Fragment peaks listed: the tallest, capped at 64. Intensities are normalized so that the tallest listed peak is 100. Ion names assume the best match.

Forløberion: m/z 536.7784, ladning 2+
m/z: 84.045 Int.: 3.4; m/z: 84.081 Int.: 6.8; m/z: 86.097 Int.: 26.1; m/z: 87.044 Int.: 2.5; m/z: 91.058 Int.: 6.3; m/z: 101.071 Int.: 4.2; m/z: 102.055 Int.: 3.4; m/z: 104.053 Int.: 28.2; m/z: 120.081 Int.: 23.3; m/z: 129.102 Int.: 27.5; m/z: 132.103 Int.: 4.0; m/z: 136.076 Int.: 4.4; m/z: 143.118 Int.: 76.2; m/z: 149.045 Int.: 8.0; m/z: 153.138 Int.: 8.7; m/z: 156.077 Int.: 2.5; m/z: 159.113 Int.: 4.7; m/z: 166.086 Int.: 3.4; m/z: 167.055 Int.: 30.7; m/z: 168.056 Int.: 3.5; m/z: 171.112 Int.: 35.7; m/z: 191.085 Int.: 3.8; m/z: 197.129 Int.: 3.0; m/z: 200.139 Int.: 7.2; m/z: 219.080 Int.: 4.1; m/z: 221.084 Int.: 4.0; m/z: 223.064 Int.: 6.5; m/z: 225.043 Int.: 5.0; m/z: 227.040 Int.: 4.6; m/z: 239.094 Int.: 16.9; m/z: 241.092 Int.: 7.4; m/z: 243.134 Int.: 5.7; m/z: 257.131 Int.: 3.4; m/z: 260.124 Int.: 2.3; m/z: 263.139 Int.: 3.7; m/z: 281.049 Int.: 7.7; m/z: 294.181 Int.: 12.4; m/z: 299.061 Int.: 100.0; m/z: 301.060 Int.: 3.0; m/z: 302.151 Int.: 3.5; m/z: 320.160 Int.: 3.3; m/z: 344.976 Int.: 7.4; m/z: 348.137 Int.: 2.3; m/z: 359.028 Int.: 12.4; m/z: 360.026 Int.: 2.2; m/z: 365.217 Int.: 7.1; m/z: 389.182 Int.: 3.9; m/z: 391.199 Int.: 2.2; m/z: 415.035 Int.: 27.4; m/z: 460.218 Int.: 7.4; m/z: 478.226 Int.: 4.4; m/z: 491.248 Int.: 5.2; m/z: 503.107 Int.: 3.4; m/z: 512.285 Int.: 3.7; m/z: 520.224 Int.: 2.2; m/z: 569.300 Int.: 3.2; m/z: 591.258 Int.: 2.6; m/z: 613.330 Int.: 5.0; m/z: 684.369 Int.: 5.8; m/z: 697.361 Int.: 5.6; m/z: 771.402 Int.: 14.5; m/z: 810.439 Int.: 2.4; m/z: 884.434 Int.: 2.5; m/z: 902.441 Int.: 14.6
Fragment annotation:
K-NH3 immonium	84.081
M immonium	104.053
F immonium	120.081
a2+	143.118
y1+	166.086
b2+	171.112
SAT internal	260.124
y2+	294.181
b3+	302.151
ATF internal	320.160
y3+	365.217
b4+	389.182
ATFA internal	391.199
b5+	460.218
y4+	512.285
y5+	613.330
y6+	684.369
y7+	771.402
y8-H2O+	884.434
y8+	902.441
Call: AVMSATFAKF
Confidence in the match: very high, 99%
Theoretical neutral mass: 1071.5423 Da
Precursor error: -0.1 ppm
Backbone bonds with an ion: 8 of 9
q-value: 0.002
Organism: Homo sapiens

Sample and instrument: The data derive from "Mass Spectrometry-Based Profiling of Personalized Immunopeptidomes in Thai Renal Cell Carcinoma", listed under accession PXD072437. Sample from Homo sapiens. Was there a digestion step? No, the peptides were measured without protease treatment. Acquired on Q Exactive HF.